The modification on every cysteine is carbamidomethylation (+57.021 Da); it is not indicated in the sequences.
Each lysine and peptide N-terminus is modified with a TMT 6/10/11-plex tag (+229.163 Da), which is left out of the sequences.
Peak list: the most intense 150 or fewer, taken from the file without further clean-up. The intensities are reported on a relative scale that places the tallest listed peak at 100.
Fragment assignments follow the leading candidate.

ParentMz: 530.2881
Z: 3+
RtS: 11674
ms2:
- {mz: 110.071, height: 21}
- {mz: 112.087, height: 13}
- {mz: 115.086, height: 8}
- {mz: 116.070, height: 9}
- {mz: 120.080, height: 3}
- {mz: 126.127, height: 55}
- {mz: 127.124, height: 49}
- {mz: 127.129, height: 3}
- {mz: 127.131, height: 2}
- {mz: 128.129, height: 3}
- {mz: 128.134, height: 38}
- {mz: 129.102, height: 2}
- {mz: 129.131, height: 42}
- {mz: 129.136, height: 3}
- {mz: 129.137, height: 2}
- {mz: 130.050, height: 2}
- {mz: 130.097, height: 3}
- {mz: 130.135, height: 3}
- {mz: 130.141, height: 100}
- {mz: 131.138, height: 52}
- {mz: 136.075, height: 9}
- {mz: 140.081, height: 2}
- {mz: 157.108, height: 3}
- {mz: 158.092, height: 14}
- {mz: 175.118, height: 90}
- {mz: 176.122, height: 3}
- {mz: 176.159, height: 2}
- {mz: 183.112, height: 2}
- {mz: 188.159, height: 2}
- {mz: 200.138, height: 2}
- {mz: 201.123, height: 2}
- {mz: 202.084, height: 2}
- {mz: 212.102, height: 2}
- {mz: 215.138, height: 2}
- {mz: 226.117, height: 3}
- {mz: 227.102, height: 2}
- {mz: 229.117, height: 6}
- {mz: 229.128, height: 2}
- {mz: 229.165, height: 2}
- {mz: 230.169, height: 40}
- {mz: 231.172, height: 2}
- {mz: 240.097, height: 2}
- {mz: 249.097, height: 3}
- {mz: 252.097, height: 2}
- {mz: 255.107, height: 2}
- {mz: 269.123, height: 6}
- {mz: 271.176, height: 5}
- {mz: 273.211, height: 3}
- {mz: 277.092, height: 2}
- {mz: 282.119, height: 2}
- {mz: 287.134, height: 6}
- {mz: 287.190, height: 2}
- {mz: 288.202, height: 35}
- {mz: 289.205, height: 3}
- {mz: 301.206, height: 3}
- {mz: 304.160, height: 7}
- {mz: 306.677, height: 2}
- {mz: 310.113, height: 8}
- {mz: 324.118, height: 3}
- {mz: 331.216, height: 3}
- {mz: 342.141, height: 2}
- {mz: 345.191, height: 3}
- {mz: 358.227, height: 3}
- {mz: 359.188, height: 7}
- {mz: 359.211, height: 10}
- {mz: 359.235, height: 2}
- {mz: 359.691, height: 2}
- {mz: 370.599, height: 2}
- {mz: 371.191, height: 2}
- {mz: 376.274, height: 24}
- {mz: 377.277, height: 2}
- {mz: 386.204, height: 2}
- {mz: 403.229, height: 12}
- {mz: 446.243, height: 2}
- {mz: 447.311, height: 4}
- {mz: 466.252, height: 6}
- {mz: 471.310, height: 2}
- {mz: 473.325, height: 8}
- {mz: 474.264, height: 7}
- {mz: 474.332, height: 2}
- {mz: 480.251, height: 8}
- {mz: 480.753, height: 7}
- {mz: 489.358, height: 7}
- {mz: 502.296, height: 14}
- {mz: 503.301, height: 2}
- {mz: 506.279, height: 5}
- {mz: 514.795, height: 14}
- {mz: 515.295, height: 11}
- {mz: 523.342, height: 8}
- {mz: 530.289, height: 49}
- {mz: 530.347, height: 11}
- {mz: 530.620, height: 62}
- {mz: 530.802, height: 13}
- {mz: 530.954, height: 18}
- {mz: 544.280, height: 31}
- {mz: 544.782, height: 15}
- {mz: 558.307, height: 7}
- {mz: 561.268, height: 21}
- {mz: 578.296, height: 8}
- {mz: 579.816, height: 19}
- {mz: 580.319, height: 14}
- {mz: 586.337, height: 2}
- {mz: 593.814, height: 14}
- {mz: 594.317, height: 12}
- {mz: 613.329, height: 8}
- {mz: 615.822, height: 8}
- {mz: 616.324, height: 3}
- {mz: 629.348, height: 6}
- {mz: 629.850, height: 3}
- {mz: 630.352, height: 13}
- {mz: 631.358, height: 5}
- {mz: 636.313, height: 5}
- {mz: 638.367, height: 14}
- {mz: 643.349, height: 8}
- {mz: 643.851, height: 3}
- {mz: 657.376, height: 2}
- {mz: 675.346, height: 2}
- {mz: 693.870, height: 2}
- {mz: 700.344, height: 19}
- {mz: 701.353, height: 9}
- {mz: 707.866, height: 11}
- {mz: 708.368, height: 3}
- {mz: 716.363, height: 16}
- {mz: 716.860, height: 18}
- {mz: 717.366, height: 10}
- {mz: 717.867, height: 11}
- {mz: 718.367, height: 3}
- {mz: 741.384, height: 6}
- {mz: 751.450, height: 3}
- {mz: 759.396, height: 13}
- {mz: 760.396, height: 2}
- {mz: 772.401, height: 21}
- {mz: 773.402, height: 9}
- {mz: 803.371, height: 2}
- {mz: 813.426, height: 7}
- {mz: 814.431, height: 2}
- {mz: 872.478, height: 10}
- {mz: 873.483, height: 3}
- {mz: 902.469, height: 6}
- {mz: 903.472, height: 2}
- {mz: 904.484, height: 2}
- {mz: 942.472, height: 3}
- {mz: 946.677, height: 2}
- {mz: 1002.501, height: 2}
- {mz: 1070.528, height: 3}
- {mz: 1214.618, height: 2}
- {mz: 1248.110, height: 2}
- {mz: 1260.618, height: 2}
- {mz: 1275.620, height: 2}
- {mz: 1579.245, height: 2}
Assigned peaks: y1 175.118; y2 304.160; y3 403.229; y4 502.296; y5 630.352; y6 759.396; y7 872.478; y8++ 514.795; y10++ 615.822; b1 359.211; b2 446.243; b3 561.268; b4++ 359.188; b6++ 480.251; b7++ 544.280; b8++ 593.814; b9++ 643.349; b10++ 707.866; y1-H2O 157.108; y1-NH3 158.092; y2-NH3 287.134; y3-NH3 386.204; y5-NH3 613.329; y5-H2O++ 306.677; y6-H2O 741.384; y8-NH3++ 506.279; b4-NH3 700.344; b5-NH3 813.426; b6-NH3 942.472; b7-NH3 1070.528; a1 331.216; precursor+++ 530.289; internal VE-CO 201.123; internal VE 229.117; internal LEQ 371.191; imm R-NH3 112.087; whole tag 230.169; reporter ion 126.127; reporter ion 127.124; reporter ion 127.129; reporter ion 127.131; reporter ion 128.129; reporter ion 128.134; reporter ion 129.131; reporter ion 129.136; reporter ion 129.137; reporter ion 130.135; reporter ion 130.141; reporter ion 131.138; y1 iso1 176.122; whole tag iso1 231.172; b4++ iso1 359.691; b6++ iso1 480.753; y4 iso1 503.301; y8++ iso1 515.295; precursor+++ iso1 530.620; precursor+++ iso2 530.954; b7++ iso1 544.782; b8++ iso1 594.317; y10++ iso1 616.324; y5 iso1 631.358; b9++ iso1 643.851; b4-NH3 iso1 701.353; b10++ iso1 708.368; y6 iso1 760.396; b5-NH3 iso1 814.431; y7 iso1 873.483
Plausible peptides:
  ESDRLEQVVER - 99%
Modified residues: only the fixed ones
Bonds covered: 10 of 10
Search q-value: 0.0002
Neutral mass: 1587.842 Da
Order not shown by the fragments: none

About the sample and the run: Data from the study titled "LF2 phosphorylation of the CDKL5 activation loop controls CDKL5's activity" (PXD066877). The sample material stems from Chlamydomonas reinhardtii. Sample conditions: method: TMT 6-plex, Q Exactive Plus. The proteins had been digested by trypsin. Fragmentation mode: HCD.